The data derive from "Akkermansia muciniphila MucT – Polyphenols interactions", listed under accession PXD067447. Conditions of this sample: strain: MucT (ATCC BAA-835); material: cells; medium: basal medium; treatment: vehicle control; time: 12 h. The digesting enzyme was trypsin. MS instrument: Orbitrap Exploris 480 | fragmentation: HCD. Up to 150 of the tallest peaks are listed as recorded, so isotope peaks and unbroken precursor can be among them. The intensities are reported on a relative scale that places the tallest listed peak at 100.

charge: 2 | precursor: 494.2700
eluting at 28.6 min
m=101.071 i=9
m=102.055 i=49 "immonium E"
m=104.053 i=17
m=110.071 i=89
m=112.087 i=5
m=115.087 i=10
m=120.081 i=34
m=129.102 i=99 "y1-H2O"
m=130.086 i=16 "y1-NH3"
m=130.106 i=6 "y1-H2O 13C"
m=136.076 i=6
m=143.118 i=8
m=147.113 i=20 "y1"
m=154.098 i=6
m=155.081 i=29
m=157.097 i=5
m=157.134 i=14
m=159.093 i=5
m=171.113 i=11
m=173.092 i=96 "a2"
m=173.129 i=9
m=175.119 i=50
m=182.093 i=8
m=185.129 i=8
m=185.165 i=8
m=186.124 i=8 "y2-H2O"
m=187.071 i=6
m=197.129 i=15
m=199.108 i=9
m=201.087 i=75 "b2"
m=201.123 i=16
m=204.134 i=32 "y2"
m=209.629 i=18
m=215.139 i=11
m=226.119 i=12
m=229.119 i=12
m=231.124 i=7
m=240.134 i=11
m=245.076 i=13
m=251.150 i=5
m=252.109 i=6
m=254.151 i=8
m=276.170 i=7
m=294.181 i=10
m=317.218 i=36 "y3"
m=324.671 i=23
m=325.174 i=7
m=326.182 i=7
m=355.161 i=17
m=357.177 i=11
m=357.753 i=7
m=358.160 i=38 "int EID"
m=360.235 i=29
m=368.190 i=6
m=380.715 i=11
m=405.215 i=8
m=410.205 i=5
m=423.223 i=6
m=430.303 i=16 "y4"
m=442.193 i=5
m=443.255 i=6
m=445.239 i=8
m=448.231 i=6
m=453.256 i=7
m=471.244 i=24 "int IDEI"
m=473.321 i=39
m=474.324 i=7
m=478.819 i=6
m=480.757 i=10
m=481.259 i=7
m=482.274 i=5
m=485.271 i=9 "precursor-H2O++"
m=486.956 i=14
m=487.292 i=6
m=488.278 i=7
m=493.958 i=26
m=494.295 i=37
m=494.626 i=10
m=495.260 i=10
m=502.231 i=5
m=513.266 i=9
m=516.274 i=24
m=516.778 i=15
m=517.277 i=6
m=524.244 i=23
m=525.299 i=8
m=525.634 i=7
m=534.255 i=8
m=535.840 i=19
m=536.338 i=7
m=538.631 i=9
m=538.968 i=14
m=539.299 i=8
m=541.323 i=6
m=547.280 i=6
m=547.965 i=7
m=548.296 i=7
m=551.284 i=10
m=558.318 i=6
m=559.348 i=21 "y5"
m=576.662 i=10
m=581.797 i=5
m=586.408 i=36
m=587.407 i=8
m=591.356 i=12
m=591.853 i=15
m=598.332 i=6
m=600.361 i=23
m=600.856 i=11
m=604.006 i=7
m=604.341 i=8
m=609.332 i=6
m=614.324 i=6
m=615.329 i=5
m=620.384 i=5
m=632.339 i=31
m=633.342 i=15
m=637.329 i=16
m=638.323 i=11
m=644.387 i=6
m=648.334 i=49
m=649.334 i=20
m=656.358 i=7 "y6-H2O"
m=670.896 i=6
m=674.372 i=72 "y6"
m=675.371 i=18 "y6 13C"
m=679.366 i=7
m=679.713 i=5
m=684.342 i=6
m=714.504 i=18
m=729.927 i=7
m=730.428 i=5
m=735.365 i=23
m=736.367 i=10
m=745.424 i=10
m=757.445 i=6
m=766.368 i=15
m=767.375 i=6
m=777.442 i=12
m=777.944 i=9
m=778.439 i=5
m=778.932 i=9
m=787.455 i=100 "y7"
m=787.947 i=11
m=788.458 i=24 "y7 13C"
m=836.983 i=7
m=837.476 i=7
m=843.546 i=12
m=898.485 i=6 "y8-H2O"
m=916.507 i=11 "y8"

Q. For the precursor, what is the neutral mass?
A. 986.525 Da. Working: subtract the proton mass 1.00728 from the m/z, then multiply by 2.

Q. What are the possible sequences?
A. AEIDEILGK - 99%